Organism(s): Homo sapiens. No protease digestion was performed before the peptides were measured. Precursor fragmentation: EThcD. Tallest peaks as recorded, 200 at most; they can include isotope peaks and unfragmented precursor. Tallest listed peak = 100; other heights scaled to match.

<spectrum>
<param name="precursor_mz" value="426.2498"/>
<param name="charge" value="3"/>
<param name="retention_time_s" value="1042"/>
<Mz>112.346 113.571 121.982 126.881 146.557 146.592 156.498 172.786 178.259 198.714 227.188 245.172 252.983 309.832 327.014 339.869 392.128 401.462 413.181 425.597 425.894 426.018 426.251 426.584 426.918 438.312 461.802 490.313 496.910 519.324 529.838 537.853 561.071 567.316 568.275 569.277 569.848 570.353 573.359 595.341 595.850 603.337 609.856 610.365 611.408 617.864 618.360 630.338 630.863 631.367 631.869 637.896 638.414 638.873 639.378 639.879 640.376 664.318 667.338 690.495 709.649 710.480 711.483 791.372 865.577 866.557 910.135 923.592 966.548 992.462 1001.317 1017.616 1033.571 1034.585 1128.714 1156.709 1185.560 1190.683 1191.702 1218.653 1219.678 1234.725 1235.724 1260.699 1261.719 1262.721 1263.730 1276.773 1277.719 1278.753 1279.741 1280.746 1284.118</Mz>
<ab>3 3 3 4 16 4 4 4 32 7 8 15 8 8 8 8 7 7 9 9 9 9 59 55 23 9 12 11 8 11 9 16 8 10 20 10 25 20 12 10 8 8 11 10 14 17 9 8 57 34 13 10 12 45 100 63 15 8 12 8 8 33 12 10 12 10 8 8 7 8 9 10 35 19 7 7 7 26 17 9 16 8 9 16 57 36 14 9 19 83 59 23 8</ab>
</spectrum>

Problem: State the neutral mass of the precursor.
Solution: 1275.728 Da [(m/z − 1.00728) × 3].

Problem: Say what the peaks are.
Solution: {"568.275": "z6", "667.338": "z7 +V", "1033.571": "z10 +IPR", "595.341": "z11^2 +R", "245.172": "c2 +AR", "710.480": "c6", "923.592": "c8 +RG", "519.324": "c10^2 +GG", "569.848": "c11^2 +T", "569.277": "z6+H", "1034.585": "z10+H", "1190.683": "z11+H", "426.251": "prec^3", "638.873": "prec^2", "426.584": "prec^3 M+1", "426.918": "prec^3 M+2", "570.353": "c11^2 M+1", "711.483": "c6 M+1"}

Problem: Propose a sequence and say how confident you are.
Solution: ARIPRVRGGGTH (prob. 99%)

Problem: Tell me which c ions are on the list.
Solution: c2, c6, c8, c10 and c11.